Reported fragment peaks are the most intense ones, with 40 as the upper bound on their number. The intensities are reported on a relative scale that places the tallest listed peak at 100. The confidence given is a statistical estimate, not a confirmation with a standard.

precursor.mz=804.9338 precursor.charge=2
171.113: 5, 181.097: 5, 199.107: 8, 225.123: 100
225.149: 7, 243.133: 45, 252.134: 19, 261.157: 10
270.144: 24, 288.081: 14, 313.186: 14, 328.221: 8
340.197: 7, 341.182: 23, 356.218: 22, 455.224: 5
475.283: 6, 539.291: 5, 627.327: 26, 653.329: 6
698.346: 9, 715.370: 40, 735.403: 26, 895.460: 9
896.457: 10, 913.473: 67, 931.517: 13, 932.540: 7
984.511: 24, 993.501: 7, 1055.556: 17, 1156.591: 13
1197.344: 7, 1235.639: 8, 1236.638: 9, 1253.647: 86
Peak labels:
- 171.113: PT-28 internal
- 181.097: PT-18 internal
- 199.107: PT internal
- 225.123: b2-18
- 243.133: b2
- 252.134: PTA-18 internal
- 261.157: y2
- 270.144: PTA internal
- 328.221: a3
- 340.197: PNK internal
- 341.182: PTAA internal
- 356.218: b3
- 455.224: PNKD internal
- 627.327: y12^2+
- 653.329: PTPNKD internal
- 698.346: y6-17
- 715.370: y6
- 895.460: y8-18
- 896.457: y8-18 M+1
- 913.473: y8
- 984.511: y9
- 1055.556: y10
- 1156.591: y11
- 1235.639: y12-18
- 1236.638: y12-18 M+1
- 1253.647: y12
Sequences that fit:
- [Acetyl]-SLLPTAAPTPNKDNK (near certain)
PTMs: acetylation on the N-terminus; Formula: C70H117N19O24; Mass error: +0.7 ppm; Neutral mass: 1607.853 Da

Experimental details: Sample details: organism: Plasmodium falciparum. Digestion protease: trypsin. How were the ions fragmented? By HCD.